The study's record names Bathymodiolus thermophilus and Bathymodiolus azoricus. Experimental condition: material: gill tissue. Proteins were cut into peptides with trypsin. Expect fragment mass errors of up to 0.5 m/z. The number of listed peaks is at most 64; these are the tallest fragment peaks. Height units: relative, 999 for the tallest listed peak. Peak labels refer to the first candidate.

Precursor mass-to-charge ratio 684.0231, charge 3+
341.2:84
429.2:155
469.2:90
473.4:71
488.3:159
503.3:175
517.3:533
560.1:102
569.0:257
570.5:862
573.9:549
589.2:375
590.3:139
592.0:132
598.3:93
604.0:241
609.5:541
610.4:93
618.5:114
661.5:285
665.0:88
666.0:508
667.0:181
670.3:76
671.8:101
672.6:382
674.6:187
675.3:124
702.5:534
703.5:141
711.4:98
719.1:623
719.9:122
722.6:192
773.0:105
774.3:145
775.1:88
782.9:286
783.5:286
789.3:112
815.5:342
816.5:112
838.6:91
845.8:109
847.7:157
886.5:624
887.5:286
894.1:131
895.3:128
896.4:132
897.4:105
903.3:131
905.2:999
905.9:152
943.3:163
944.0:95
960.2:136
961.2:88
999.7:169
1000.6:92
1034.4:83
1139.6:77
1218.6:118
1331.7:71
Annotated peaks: 488.3 y4, 589.2 y5 +T, 702.5 y6 +I, 815.5 y7 +I, 886.5 y8 +A, 999.7 y9 +I, 569.0 y10²⁺ +H, 661.5 y12²⁺ +NA, 719.1 y13²⁺ +D, 782.9 y14²⁺ +Q, 847.7 y15²⁺ +E, 905.2 y16²⁺ +D, 618.5 b11²⁺, 469.2 b4-NH3, 711.4 b6-H2O, 517.3 b9-H2O²⁺, 573.9 b10-H2O²⁺, 609.5 b11-H2O²⁺, 1331.7 b12-NH3, 666.0 b12-H2O²⁺, 773.0 b14-H2O²⁺, 894.1 b16-H2O²⁺, 590.3 y5 iso1, 703.5 y6 iso1, 816.5 y7 iso1, 887.5 y8 iso1, 1000.6 y9 iso1
ID: QIDEQDNAHIAIITNQVK, 0.99
Explained intensity: 59% | Bonds covered: 12 of 17 | Observed mass: 2049.047 Da